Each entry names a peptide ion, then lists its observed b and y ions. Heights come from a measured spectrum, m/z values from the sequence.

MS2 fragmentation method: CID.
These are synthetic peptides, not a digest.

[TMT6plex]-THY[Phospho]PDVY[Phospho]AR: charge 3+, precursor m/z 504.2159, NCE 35
  175.1190:25 [y1]
  234.6420:10 [b2++]
  246.1561:5 [y2]
  331.2179:5 [b1]
  352.1442:2 [y5++]
  356.1569:56 [b3++]
  400.6706:68 [y6++]
  404.6833:4 [b4++]
  462.1967:65 [b5++]
  468.2768:67 [b2]
  489.1857:69 [y3]
  511.7309:5 [b6++]
  522.1854:8 [y7++]
  588.2542:37 [y4]
  590.7148:4 [y8++]
  633.2457:13 [b7++]
  668.7643:100 [b8++]
  703.2811:16 [y5]
  711.3065:28 [b3]
  800.3339:46 [y6]
  808.3592:1 [b4]

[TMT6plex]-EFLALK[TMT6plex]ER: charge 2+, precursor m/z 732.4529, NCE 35
  304.1616:4 [y2]
  359.2128:49 [b1]
  387.7554:18 [y4++]
  423.2740:2 [y5++]
  506.2812:42 [b2]
  553.3502:71 [y7++]
  580.8758:33 [b6++]
  619.3653:51 [b3]
  645.3971:100 [b7++]
  661.4194:33 [y3]
  690.4024:76 [b4]
  774.5035:29 [y4]
  803.4865:22 [b5]
  845.5406:56 [y5]
  958.6247:33 [y6]
  1105.6931:76 [y7]
  1160.7444:7 [b6]
  1289.7870:53 [b7]

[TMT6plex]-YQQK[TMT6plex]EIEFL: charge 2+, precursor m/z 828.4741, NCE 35
  393.2336:4 [b1]
  503.8079:5 [b4++]
  521.2921:3 [b2]
  568.3317:35 [y7++]
  624.8713:28 [b6++]
  649.3507:2 [b3]
  689.3926:100 [b7++]
  762.9268:48 [b8++]
  1006.6086:1 [b4]
  1007.5975:4 [y6]
  1135.6511:4 [b5]
  1248.7352:1 [b6]
  1263.7146:3 [y8]

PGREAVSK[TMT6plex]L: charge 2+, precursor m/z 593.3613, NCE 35
  311.1826:15 [b3]
  438.2736:2 [y6++]
  440.2252:13 [b4]
  489.3598:17 [y2]
  511.2623:14 [b5]
  516.3242:22 [y7++]
  527.8140:60 [b8++]
  544.8349:12 [y8++]
  576.3918:100 [y3]
  610.3307:9 [b6]
  675.4603:21 [y4]
  697.3628:3 [b7]
  746.4974:33 [y5]
  875.5400:43 [y6]
  1031.6411:31 [y7]

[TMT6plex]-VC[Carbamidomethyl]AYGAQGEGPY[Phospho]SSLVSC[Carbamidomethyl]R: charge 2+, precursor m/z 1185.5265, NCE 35
  335.1496:1 [y2]
  422.1816:29 [y3]
  489.2693:27 [b2]
  521.2501:16 [y4]
  560.3064:27 [b3]
  603.2546:5 [y10++]
  634.3341:9 [y5]
  667.7759:1 [y11++]
  696.2867:12 [y12++]
  721.3661:15 [y6]
  723.3697:39 [b4]
  760.3160:4 [y13++]
  780.3912:31 [b5]
  808.3982:18 [y7]
  824.3453:9 [y15++]
  851.4283:55 [b6]
  905.8770:8 [y16++]
  941.3955:10 [y17++]
  979.4869:65 [b7]
  1021.4108:6 [y18++]
  1036.5083:32 [b8]
  1051.4279:7 [y8]
  1148.4806:31 [y9]
  1165.5509:89 [b9]
  1205.5021:100 [y10]
  1222.5724:25 [b10]
  1319.6251:4 [b11]
  1334.5447:9 [y11]
  1391.5662:27 [y12]
  1519.6246:2 [y13]
  1562.6548:8 [b12]
  1590.6617:5 [y14]
  1647.6832:23 [y15]
  1649.6869:26 [b13]
  1736.7189:9 [b14]
  1810.7466:10 [y16]
  1849.8030:1 [b15]
  1881.7837:4 [y17]
  1948.8713:8 [b16]

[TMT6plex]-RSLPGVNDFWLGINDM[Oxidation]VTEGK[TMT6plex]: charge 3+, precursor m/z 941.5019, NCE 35
  376.2757:17 [y1]
  386.2713:3 [b1]
  433.2972:33 [y2]
  473.3033:10 [b2]
  477.2901:7 [b7++]
  534.8036:87 [b8++]
  562.3398:20 [y3]
  569.7842:7 [y8++]
  586.3874:30 [b3]
  608.3378:27 [b9++]
  654.8370:3 [y10++]
  663.3875:63 [y4]
  701.3774:30 [b10++]
  711.3790:3 [y11++]
  740.4617:3 [b5]
  757.9195:40 [b11++]
  762.4559:23 [y5]
  786.4302:73 [b12++]
  839.5300:10 [b6]
  842.9722:53 [b13++]
  877.9529:10 [y13++]
  899.9937:40 [b14++]
  909.4913:83 [y6]
  953.5730:3 [b7]
  957.5072:100 [b15++]
  1024.5182:13 [y7]
  1031.0249:27 [b16++]
  1068.6000:20 [b8]
  1080.5591:33 [b17++]
  1119.0591:33 [y18++]
  1131.0829:10 [b18++]
  1138.5612:27 [y8]
  1175.6012:20 [y19++]
  1195.6042:23 [b19++]
  1215.6683:17 [b9]
  1224.1150:20 [b20++]
  1251.6453:7 [y9]
  1308.6666:30 [y10]
  1401.7477:13 [b10]
  1421.7507:10 [y11]
  1514.8317:20 [b11]
  1571.8531:3 [b12]
  1607.8301:3 [y12]
  1684.9373:7 [b13]
  1754.8984:17 [y13]

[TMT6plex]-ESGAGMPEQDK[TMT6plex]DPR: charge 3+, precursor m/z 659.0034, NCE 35
  272.1717:100 [y2]
  359.2128:2 [b1]
  446.2448:1 [b2]
  574.3034:2 [b4]
  631.3249:3 [b5]
  762.3654:7 [b6]
  794.9057:1 [b11++]
  808.8986:1 [y13++]
  852.4192:91 [b12++]
  988.4607:3 [b8]
  1231.5463:7 [b10]

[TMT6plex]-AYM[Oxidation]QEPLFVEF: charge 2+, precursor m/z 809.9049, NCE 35
  295.1288:16 [y2]
  394.1973:16 [y3]
  464.2707:2 [b2]
  541.2657:16 [y4]
  611.3060:4 [b3]
  654.3497:8 [y5]
  739.3646:6 [b4]
  751.4025:56 [y6]
  868.4072:100 [b5]
  880.4451:2 [y7]
  1078.5441:62 [b7]
  1225.6124:58 [b8]
  1324.6809:80 [b9]

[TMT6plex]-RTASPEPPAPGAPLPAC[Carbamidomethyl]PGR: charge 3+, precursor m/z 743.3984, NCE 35
  323.1977:3 [b4++]
  329.1932:14 [y3]
  371.7241:2 [b5++]
  386.2713:1 [b1]
  434.2289:8 [y8++]
  436.2454:82 [b6++]
  469.7475:4 [y9++]
  484.7718:29 [b7++]
  489.2238:4 [y4]
  533.2982:30 [b8++]
  558.3561:2 [b3]
  560.2609:8 [y5]
  568.8167:100 [b9++]
  582.3032:1 [y12++]
  617.3431:4 [b10++]
  630.8295:2 [y13++]
  645.3881:19 [b4]
  657.3137:50 [y6]
  679.3559:65 [y14++]
  681.3724:57 [b12++]
  729.8987:5 [b13++]
  770.3978:4 [y7]
  786.4408:27 [b14++]
  792.4036:2 [y16++]
  835.9196:2 [y17++]
  867.4506:72 [y8]
  870.4857:8 [b16++]
  871.4835:67 [b6]
  938.4877:6 [y9]
  950.5010:8 [b17++]
  968.5363:3 [b7]
  995.5091:8 [y10]
  1027.5382:2 [b19++]
  1092.5619:45 [y11]
  1136.6261:40 [b9]
  1163.5990:5 [y12]
  1260.6517:8 [y13]
  1290.7003:1 [b11]
  1357.7045:17 [y14]
  1361.7374:8 [b12]
  1571.8743:2 [b14]

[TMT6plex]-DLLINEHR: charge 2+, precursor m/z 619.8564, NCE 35
  175.1190:4 [y1]
  278.1353:2 [y4++]
  312.1779:72 [y2]
  345.1971:29 [b1]
  441.2205:3 [y3]
  458.2812:15 [b2]
  532.8005:13 [b7++]
  555.2634:8 [y4]
  571.3653:25 [b3]
  668.3475:12 [y5]
  684.4493:20 [b4]
  781.4315:12 [y6]
  798.4922:19 [b5]
  894.5156:27 [y7]
  927.5349:100 [b6]
  1064.5938:22 [b7]

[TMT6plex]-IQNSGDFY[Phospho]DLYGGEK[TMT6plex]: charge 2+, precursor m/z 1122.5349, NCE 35
  343.2543:9 [b1]
  376.2757:41 [y1]
  471.3128:12 [b2]
  505.3183:13 [y2]
  562.3398:13 [y3]
  585.3558:14 [b3]
  619.3613:37 [y4]
  627.2863:14 [y8++]
  672.3878:12 [b4]
  700.8205:5 [y9++]
  729.4092:8 [b5]
  758.3339:2 [y10++]
  782.4246:32 [y5]
  786.8447:4 [y11++]
  830.3607:3 [y12++]
  844.4362:91 [b6]
  887.3821:19 [y13++]
  895.5087:100 [y6]
  951.4114:10 [y14++]
  991.5046:16 [b7]
  1010.5356:19 [y7]
  1234.5343:8 [b8]
  1253.5653:10 [y8]
  1349.5613:66 [b9]
  1400.6337:63 [y9]
  1462.6453:11 [b10]
  1515.6606:8 [y10]
  1572.6821:11 [y11]
  1625.7086:20 [b11]
  1659.7141:13 [y12]
  1682.7301:6 [b12]
  1739.7516:7 [b13]
  1773.7571:8 [y13]
  1868.7942:23 [b14]

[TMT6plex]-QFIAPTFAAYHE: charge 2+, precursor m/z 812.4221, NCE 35
  285.1194:14 [y2]
  358.2288:9 [b1]
  419.6901:1 [y7++]
  448.1827:6 [y3]
  503.7351:3 [y9++]
  505.2972:9 [b2]
  519.2198:5 [y4]
  560.2771:1 [y10++]
  590.2569:7 [y5]
  618.3813:22 [b3]
  633.8113:5 [y11++]
  689.4184:45 [b4]
  737.3253:10 [y6]
  738.8955:100 [b11++]
  786.4711:11 [b5]
  838.3730:2 [y7]
  887.5188:8 [b6]
  935.4258:12 [y8]
  1006.4629:12 [y9]
  1034.5873:8 [b7]
  1105.6244:13 [b8]
  1119.5470:7 [y10]
  1176.6615:31 [b9]
  1266.6154:4 [y11]
  1339.7247:56 [b10]